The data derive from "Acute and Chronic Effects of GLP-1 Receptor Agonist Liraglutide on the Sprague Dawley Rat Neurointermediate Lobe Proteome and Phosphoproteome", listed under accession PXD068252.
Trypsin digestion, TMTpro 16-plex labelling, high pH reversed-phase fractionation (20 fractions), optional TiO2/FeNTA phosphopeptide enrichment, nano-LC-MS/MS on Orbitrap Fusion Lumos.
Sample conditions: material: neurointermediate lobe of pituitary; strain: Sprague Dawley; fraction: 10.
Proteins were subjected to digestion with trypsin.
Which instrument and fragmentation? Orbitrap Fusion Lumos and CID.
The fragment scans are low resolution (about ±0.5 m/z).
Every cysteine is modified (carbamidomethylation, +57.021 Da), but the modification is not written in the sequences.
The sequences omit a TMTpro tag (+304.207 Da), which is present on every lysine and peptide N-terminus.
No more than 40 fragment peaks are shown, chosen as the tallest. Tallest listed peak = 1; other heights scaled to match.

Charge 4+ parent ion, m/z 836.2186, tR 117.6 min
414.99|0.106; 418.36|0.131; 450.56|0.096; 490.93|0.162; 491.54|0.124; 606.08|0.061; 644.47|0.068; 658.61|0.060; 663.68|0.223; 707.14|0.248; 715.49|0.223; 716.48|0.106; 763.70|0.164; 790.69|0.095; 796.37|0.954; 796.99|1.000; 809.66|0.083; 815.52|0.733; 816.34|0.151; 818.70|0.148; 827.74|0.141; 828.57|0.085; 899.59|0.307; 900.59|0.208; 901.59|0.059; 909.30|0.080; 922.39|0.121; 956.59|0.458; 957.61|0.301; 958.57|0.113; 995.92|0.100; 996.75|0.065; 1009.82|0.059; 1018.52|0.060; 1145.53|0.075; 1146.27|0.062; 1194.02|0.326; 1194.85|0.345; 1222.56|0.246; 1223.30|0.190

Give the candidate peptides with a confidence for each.
IPEALAGPPSDFGLFLSDDDPKK, probability 0.99

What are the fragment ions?
ion	m/z
b5²⁺	414.99
b1	418.36
b6²⁺	450.56
y3²⁺	490.93
y5²⁺	606.08
b3	644.47
y6²⁺	663.68
y7²⁺	707.14
b4	715.49
b4 M+1	716.48
y8²⁺	763.70
y16³⁺	796.37
y17³⁺	815.52
b6	899.59
b6 M+1	900.59
b15²⁺	909.30
y11²⁺	922.39
b7	956.59
b7 M+1	957.61
y12²⁺	995.92
y15²⁺	1145.53
y16²⁺	1194.02
y17²⁺	1222.56

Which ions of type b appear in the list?
b1, b3, b4, b5, b6, b7 and b15.

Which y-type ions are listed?
y3, y5, y6, y7, y8, y11, y12, y15, y16 and y17.

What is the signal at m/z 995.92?
The peak at m/z 995.92 is assigned to y12²⁺, which represents the last 12 residues (FGLFLSDDDPKK), charge 2+.